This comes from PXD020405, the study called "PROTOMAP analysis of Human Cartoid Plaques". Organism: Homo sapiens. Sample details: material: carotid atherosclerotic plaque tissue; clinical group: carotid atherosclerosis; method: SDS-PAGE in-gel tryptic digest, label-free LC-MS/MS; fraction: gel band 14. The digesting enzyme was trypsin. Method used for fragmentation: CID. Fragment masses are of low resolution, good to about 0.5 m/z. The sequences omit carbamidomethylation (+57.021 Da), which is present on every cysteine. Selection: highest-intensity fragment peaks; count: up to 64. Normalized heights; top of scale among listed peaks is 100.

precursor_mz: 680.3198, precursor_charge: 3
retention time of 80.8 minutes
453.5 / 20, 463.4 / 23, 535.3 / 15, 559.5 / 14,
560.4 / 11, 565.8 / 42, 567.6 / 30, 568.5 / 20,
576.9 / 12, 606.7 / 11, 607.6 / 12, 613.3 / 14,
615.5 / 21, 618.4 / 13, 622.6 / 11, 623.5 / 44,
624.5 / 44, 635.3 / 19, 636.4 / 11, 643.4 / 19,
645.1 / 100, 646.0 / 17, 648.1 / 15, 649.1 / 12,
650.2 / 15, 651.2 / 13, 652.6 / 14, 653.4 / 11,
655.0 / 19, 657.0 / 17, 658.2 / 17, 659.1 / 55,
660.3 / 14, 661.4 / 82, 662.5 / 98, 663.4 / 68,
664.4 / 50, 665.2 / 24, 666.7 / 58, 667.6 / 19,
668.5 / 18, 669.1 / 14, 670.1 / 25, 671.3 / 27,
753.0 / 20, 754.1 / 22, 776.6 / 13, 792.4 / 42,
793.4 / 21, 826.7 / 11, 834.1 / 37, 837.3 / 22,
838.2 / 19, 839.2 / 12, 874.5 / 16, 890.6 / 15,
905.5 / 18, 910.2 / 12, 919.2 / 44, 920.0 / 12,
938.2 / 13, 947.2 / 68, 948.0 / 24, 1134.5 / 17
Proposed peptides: {"AMK[+42.0106]DEEKMELQEM[+15.9949]QLK": "35%", "AMK[+42.0106]DEEKMEIQEM[+15.9949]QLK": "35%", "AMKDEEK[+42.0106]MELQEM[+15.9949]QLK": "15%"}
Observed mass: 2037.938 Da
Interpreted peaks, taking the likeliest candidate: 535.3: y4; 567.6: b9 2+; 624.5: b10 2+; 753.0: b12 2+; 776.6: y12 2+; 792.4: y6; 793.4: y6 13C; 826.7: b13 2+; 834.1: y13 2+; 874.5: b7; 890.6: b14 2+; 905.5: y7; 919.2: y14 2+; 947.2: b15 2+; 1134.5: b9